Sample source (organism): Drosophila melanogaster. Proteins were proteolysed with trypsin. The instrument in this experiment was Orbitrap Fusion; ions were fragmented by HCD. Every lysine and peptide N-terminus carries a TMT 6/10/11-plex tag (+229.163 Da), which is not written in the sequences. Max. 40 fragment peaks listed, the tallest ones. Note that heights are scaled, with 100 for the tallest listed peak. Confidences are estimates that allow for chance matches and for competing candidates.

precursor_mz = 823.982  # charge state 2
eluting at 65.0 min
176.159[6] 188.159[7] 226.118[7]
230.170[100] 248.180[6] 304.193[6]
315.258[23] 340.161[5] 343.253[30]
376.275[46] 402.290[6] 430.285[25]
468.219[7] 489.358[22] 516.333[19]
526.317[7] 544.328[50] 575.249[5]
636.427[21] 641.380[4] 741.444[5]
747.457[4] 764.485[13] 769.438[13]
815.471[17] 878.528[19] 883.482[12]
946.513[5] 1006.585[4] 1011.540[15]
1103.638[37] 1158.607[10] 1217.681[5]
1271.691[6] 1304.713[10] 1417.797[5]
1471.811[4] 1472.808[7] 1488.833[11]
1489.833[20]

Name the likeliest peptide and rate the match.
LSNPQNQFLK (prob. 0.99)

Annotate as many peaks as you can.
[(376.275, "y1"), (489.358, "y2"), (636.427, "y3"), (764.485, "y4"), (878.528, "y5"), (1006.585, "y6"), (1103.638, "y7"), (1217.681, "y8"), (1304.713, "y9"), (343.253, "b1"), (430.285, "b2"), (544.328, "b3"), (641.380, "b4"), (769.438, "b5"), (883.482, "b6"), (1011.540, "b7"), (1158.607, "b8"), (1271.691, "b9"), (747.457, "y4-NH3"), (526.317, "b3-H2O"), (315.258, "a1"), (402.290, "a2"), (516.333, "a3"), (741.444, "a5"), (815.471, "precursor-NH3++"), (226.118, "int(PQ)"), (340.161, "int(NPQ)"), (468.219, "int(PQNQ)"), (230.170, "whole tag")]